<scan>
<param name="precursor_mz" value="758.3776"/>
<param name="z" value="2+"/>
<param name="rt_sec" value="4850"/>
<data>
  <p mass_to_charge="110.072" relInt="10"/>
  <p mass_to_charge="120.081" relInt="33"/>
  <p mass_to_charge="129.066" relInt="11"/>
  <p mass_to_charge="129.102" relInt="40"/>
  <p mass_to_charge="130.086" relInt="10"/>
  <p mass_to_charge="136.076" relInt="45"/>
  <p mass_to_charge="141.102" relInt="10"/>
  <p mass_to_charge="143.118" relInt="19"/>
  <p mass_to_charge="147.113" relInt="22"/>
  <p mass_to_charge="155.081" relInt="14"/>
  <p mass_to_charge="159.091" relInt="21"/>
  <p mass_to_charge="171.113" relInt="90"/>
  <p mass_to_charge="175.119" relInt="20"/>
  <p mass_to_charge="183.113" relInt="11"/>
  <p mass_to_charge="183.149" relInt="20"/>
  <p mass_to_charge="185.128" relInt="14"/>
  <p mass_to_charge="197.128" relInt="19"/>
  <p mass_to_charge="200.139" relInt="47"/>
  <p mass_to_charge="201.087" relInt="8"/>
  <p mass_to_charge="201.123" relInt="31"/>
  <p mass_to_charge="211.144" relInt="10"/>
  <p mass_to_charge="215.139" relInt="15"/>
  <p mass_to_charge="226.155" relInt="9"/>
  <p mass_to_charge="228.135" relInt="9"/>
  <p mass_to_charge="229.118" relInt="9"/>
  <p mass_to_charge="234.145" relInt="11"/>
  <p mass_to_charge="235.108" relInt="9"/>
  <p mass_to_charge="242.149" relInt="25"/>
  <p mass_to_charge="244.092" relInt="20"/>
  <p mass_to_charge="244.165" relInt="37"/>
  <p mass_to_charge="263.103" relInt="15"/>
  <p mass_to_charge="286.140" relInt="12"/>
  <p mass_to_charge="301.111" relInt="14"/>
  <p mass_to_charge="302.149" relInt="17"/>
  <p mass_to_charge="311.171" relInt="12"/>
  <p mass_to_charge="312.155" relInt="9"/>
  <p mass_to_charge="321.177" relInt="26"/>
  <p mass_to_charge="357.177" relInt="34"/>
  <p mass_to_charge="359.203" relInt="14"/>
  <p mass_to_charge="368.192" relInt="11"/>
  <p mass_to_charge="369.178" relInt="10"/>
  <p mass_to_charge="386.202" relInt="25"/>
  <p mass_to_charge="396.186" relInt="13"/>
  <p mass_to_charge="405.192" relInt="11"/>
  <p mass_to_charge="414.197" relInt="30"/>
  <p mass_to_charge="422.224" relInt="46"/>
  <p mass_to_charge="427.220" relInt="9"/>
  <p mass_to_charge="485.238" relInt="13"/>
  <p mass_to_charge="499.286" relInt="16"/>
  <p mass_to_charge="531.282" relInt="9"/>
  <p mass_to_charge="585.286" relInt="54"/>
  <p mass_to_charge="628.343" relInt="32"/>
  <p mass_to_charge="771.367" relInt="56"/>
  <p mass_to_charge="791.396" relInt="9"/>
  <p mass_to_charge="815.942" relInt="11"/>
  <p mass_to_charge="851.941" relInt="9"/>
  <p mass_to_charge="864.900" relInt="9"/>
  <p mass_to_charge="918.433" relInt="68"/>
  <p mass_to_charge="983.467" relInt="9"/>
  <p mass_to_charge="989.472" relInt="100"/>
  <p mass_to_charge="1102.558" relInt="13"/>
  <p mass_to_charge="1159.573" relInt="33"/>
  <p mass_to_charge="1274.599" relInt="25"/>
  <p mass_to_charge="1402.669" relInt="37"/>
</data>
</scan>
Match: IGADGLAFWYTSSK
Match confidence: very high, 99%
Modifications: none
Formula: C71H102N16O21
Monoisotopic mass: 1514.7405 Da
Error: +0.1 ppm
Matched intensity: 66%
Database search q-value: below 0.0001
Protein: L-type lectin-like domain-containing protein (A0A7M7QLK1)
Protein positions: 104-117
Taxon: Nasonia vitripennis
Measured neutral mass: 1514.741 Da
Identified fragments: F immonium at 120.081; int(GA) at 129.066; y1-H2O at 129.102; y1-NH3 at 130.086; Y immonium at 136.076; a2 at 143.118; y1 at 147.113; W immonium at 159.091; b2 at 171.113; int(LA) at 185.128; y2 at 234.145; b3 at 242.149; int(GAD) at 244.092; int(DGL) at 286.140; int(GADG) at 301.111; y3 at 321.177; b4 at 357.177; a5 at 386.202; b5-H2O at 396.186; int(AFW) at 405.192; b5 at 414.197; y4 at 422.224; y5 at 585.286; y6 at 771.367; y7 at 918.433; y8 at 989.472; y9 at 1102.558; y10 at 1159.573; y11 at 1274.599; y13 at 1402.669

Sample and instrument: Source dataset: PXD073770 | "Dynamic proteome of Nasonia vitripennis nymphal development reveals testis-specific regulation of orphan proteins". The sample analysed here came from Nasonia vitripennis. Enzymatic digestion was performed using trypsin. What were the spectra measured on? Q Exactive HF.